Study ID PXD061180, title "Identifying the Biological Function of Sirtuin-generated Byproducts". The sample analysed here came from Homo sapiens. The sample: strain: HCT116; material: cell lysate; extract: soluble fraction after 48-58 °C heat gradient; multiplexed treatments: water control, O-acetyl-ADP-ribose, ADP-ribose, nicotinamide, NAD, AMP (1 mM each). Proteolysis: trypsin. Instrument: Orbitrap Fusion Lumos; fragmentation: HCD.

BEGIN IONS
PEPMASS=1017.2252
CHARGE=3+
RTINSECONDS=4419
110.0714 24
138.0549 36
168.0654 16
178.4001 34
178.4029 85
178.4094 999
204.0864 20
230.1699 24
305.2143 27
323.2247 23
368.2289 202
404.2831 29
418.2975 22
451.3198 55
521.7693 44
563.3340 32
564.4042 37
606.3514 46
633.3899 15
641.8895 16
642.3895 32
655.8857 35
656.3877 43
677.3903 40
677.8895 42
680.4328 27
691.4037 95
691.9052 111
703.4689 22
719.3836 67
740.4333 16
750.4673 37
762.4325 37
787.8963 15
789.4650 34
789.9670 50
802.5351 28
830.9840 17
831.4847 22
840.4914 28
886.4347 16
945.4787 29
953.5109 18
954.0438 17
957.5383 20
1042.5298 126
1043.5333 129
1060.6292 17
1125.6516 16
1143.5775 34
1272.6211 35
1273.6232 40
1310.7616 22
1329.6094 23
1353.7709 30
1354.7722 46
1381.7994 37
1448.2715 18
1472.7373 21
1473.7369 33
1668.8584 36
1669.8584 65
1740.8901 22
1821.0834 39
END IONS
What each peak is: 451.3198 is y1, 1354.7722 is b10 iso1, 677.8895 is b10²⁺ iso1, 677.3903 is b10²⁺, 750.4673 is y4, 564.4042 is y2, 563.3340 is b8²⁺, 1353.7709 is b10, 404.2831 is b1, 802.5351 is b5, 305.2143 is intact tag, 110.0714 is imm. H, 703.4689 is b4, 1060.6292 is y7-CH4SO, 1125.6516 is b8
Shortlist:
- (tmtpro)-VVVTVHGEIDPATGM(ox)VM(ox)NLADLK(tmtpro), 90%
PTMs: a TMTpro tag on the N-terminus, oxidation on M15, oxidation on M17 and a TMTpro tag on K23; Theoretical neutral mass: 3048.6485 Da; Precursor mass error: +1.7 ppm; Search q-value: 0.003; Measured neutral mass: 3048.654 Da